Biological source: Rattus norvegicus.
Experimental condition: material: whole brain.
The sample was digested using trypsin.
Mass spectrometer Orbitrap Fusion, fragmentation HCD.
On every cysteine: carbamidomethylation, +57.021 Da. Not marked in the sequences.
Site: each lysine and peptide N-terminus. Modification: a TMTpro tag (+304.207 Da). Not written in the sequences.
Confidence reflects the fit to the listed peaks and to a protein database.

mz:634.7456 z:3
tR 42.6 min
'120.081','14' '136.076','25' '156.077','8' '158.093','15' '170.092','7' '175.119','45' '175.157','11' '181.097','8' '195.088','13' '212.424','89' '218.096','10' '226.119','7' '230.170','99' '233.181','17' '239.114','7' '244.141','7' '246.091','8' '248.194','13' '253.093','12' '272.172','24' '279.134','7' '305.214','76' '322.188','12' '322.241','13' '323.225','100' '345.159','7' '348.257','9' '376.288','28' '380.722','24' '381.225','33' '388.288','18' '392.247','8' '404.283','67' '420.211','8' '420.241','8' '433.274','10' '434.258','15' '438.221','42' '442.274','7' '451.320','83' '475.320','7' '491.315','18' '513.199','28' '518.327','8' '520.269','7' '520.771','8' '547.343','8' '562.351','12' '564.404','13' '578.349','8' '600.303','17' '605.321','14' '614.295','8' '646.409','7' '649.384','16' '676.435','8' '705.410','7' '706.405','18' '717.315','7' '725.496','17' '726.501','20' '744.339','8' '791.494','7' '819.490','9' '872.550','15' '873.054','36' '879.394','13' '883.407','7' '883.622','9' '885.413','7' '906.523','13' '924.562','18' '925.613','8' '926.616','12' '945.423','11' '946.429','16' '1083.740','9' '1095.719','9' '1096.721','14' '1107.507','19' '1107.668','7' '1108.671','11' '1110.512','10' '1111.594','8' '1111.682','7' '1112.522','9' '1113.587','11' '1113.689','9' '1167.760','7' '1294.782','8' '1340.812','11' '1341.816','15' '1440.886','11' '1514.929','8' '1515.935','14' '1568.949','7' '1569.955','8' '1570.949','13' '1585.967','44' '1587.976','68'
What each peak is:
451.320: y1
883.622: y2
1083.740: y4
404.283: b1
491.315: b2
578.349: b3
649.384: b4
706.405: b5
819.490: b6
906.523: b7
376.288: a1
791.494: a6
305.214: tag ion
Peptide: VSSAGLSLKK
Estimated confidence: 99%
Molecular formula: C67[13C]21H155N15[15N]6O23
Calculated monoisotopic mass: 1901.2131 Da
Precursor error: +1.0 ppm
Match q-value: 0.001
Protein: Alpha-internexin (Ina, P23565)
Order not shown by the fragments: none